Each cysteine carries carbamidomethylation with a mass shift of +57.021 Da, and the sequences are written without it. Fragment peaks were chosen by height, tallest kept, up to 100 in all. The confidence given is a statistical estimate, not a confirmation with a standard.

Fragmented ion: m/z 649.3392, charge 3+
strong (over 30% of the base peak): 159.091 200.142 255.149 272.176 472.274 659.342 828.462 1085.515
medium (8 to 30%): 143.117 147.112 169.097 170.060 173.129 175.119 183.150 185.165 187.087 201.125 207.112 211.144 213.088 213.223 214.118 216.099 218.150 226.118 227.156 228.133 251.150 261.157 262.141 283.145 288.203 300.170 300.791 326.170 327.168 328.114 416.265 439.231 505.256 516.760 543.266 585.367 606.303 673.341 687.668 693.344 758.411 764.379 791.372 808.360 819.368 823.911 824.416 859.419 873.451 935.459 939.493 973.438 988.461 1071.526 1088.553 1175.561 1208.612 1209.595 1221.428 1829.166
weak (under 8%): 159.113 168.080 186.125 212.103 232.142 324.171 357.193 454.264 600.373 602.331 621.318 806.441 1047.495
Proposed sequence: WLSTIHHDQPMKPLDK
Certainty: secure
Close rivals: -
Elemental formula: C88H136N24O24S
Mass error: +4.0 ppm
Backbone bonds with an ion: 8 of 15
Neutral mass: 1944.996 Da
Peptide ends: one end was not made by the enzyme
Stretches of unproven order: W1-L2, S3-I5, H7-Q9, P10-M11, P13-L14
Fragment matches:
y1	147.112
y2	262.141
y4	472.274
y5	600.373
y7	828.462
y10	1208.612
y11^2	673.341
y14^2	823.911
b2	300.170
y4-H2O	454.264
y8-NH3	939.493
a2	272.176
internal PLD	326.170
internal PMK	357.193
internal STIH	439.231
immonium W	159.091
y14^2 iso1	824.416

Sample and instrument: Organism: Rattus norvegicus. Sample conditions: strain: Sprague-Dawley; material: liver; treatment: none (standard diet alone); dose: 0 mg/kg body weight; medium: standard diet; time: 12 weeks. enzyme=trypsin. Acquisition: HCD on Q Exactive.